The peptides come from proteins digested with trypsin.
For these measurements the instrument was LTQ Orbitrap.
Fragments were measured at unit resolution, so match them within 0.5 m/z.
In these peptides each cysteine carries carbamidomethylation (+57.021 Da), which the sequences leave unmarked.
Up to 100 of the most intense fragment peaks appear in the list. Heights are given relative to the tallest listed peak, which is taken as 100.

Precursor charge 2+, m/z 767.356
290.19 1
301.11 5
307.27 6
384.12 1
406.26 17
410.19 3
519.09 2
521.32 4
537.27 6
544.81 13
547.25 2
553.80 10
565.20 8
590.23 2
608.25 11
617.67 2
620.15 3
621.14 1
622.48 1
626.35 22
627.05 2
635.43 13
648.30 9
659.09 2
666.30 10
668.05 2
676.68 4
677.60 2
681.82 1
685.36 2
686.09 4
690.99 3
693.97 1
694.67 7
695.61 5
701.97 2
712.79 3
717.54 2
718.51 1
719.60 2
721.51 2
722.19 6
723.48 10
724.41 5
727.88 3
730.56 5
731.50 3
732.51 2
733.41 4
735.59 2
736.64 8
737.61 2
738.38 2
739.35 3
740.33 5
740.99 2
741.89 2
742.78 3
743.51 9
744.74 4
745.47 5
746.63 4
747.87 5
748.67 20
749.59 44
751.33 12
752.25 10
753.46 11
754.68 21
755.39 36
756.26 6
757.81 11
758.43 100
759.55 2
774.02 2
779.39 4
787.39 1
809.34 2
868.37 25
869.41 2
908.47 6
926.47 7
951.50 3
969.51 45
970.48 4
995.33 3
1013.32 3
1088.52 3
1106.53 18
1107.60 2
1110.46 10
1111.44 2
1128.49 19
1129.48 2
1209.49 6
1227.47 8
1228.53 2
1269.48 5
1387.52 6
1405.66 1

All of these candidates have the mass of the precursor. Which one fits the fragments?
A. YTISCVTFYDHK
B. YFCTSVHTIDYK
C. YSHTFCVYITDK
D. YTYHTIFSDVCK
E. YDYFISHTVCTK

YTYHTIFSDVCK, labeled D. b and y ions that find a matching peak: 6 for A, 5 for B, 4 for C, 21 for D and 8 for E.

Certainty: 0.99
Assignments:
- 307.27: y2
- 406.26: y3
- 521.32: y4
- 608.25: y5
- 755.39: y6
- 868.37: y7
- 969.51: y8
- 1106.53: y9
- 553.80: y9++
- 635.43: y10++
- 565.20: b4
- 666.30: b5
- 779.39: b6
- 926.47: b7
- 1128.49: b9
- 1227.47: b10
- 1387.52: b11
- 951.50: y8-H2O
- 1088.52: y9-H2O
- 544.81: y9-H2O++
- 626.35: y10-H2O++
- 410.19: b3-H2O
- 547.25: b4-H2O
- 648.30: b5-H2O
- 908.47: b7-H2O
- 1110.46: b9-H2O
- 1209.49: b10-H2O
- 537.27: a4
- 751.33: a6
- 758.43: p-H2O++
- 756.26: y6 isotope
- 869.41: y7 isotope
- 970.48: y8 isotope
- 1107.60: y9 isotope
- 1111.44: b9-H2O isotope
- 1129.48: b9 isotope
- 1228.53: b10 isotope